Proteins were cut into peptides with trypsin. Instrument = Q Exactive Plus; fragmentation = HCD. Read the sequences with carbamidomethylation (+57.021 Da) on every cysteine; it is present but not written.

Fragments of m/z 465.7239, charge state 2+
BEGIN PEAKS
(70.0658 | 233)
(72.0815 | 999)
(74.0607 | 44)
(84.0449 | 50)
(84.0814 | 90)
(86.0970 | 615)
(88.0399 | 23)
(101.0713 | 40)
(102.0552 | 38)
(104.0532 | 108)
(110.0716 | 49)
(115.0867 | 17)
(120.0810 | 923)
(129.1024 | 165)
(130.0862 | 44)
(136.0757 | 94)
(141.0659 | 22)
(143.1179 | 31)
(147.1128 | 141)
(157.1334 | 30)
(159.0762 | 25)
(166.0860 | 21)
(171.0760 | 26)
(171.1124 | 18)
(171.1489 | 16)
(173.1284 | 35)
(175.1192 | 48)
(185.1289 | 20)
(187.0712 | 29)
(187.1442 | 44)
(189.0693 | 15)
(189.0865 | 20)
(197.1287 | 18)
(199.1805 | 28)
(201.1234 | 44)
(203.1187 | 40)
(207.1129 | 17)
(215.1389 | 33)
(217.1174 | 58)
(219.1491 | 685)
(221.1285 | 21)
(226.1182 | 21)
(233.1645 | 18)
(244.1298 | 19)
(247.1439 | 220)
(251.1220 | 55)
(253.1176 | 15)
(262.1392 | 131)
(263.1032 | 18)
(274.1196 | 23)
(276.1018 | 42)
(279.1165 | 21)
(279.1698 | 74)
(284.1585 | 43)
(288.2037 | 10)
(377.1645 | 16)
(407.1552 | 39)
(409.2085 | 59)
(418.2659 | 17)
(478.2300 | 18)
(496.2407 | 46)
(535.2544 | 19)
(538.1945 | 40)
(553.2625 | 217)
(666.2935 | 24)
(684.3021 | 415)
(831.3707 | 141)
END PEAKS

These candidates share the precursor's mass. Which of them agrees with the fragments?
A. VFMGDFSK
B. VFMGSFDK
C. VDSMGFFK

Answer: B (VFMGSFDK). Counting the matched b and y ions gives 6 for A, 8 for B and 2 for C.

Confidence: 0.99
What each peak is:
72.0815 imm(V)
120.0810 imm(F)
219.1491 a2
684.3021 y6
247.1439 b2
553.2625 y5
129.1024 y1-H2O
831.3707 y7
147.1128 y1
262.1392 y2
104.0532 imm(M)
84.0814 imm(K-NH3)
409.2085 y3
251.1220 internal-FM-CO
496.2407 y4
130.0862 y1-NH3
276.1018 internal-MGS
407.1552 internal-GSFD
666.2935 y6-H2O
88.0399 imm(D)
279.1165 internal-FM
244.1298 y2-H2O
535.2544 y5-H2O
263.1032 internal-FD
478.2300 y4-H2O
189.0693 internal-MG